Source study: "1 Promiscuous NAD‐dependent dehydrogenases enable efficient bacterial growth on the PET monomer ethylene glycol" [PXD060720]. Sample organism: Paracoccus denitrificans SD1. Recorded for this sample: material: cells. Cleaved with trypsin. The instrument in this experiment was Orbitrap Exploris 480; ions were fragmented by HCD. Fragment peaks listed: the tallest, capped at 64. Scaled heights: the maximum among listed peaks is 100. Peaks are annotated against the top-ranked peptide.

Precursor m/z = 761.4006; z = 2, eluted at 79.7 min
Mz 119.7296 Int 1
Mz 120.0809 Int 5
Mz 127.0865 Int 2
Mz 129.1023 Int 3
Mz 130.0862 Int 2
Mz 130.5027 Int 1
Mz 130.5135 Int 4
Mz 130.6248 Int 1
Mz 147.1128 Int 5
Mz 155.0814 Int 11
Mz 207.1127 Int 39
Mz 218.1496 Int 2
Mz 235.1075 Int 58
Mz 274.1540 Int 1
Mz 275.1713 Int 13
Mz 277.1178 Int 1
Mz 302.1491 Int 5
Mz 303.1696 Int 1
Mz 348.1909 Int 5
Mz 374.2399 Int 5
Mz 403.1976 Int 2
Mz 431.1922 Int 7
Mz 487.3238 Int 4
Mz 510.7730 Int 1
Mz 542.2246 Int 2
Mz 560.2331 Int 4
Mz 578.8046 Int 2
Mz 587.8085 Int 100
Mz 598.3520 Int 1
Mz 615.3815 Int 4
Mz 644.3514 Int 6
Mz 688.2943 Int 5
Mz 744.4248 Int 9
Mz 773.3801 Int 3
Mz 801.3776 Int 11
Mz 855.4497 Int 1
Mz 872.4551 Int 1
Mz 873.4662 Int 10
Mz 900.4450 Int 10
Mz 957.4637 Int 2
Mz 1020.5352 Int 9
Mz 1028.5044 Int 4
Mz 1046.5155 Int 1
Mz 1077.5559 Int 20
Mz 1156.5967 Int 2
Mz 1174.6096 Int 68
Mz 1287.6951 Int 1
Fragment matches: 147.1128 y1 +K, 218.1496 y2 +A, 275.1713 y3 +G, 374.2399 y4 +V, 487.3238 y5 +L, 615.3815 y6 +Q, 744.4248 y7 +E, 873.4662 y8 +E, 1020.5352 y9 +F, 510.7730 y9++, 1077.5559 y10 +G, 1174.6096 y11 +P, 587.8085 y11++, 1287.6951 y12 +I, 644.3514 y12++, 235.1075 b2 +SF, 348.1909 b3 +I, 129.1023 y1-H2O, 130.0862 y1-NH3, 598.3520 y6-NH3, 855.4497 y8-H2O, 1156.5967 y11-H2O, 578.8046 y11-H2O++, 207.1127 a2, 127.0865 int. PG-CO, 155.0814 int. PG, 277.1178 int. FE, 302.1491 int. PGF, 431.1922 int. PGFE, 560.2331 int. PGFEE, 688.2943 int. PGFEEQ, 120.0809 imm F
Putative IDs:
1. SFIPGFEEQLVGAK 99%
Modified residues: none | Elemental formula: C71H108N16O21 | Mass error: -0.6 ppm | From protein: Trigger factor (tig, A1B0F4) | Order not shown by the fragments: S1-F2